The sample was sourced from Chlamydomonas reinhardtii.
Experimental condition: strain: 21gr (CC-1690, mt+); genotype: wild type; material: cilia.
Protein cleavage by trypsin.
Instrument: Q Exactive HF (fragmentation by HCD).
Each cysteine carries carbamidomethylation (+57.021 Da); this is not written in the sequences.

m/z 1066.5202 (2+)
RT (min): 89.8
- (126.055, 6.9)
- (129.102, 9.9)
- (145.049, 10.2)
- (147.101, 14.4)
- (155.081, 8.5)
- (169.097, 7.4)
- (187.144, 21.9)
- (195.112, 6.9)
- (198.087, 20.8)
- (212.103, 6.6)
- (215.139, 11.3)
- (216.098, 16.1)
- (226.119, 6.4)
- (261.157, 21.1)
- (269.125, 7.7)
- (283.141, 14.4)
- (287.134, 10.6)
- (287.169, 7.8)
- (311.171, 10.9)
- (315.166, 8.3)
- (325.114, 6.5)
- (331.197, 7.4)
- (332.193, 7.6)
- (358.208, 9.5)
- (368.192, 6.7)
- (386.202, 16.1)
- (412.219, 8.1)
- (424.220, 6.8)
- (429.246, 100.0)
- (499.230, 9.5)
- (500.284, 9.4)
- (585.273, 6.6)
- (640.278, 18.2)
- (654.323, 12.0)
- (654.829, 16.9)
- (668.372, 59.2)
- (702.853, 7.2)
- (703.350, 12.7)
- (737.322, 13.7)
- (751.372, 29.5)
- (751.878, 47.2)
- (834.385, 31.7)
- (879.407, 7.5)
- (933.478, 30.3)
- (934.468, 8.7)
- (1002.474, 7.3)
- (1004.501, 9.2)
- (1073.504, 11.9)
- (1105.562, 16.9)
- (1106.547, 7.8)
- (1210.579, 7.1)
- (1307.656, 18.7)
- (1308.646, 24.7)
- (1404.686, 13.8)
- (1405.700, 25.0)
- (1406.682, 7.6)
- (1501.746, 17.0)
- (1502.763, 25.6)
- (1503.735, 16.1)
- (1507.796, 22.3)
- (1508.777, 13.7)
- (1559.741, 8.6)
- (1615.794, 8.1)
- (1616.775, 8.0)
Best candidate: GSAVAMGGPPPPQAMDPAAPANK (prob. 0.99)
Molecular formula: C91H146N26O29S2
Error: +3.2 ppm
Intensity explained: 57%
Bonds covered: 13 of 22
Measured neutral mass: 2131.026 Da
Stretches of unproven order: G1-A3, P12-D16, P17-A18, N22-K23
Assignments: 429.246 -> y4 | 668.372 -> y7 | 751.878 -> y15++ 13C | 751.372 -> y15++ | 261.157 -> y2 | 198.087 -> b3-H2O | 1307.656 -> y13 | 640.278 -> PPQAMD internal | 1501.746 -> y15 | 654.829 -> y13++ 13C | 386.202 -> b5 | 216.098 -> b3 | 283.141 -> PAN internal | 1404.686 -> y14 | 654.323 -> y13++ | 311.171 -> AAPA internal | 129.102 -> y1-H2O | 499.230 -> b6-H2O | 358.208 -> a5 | 500.284 -> y5 | 155.081 -> GP internal | 315.166 -> b4 | 1615.794 -> y17 | 412.219 -> y4-NH3 | 287.169 -> a4 | 332.193 -> y3 | 169.097 -> PA internal | 702.853 -> y14++ | 1210.579 -> y12 | 195.112 -> PP internal | 368.192 -> b5-H2O | 212.103 -> GGP internal | 226.119 -> PQ internal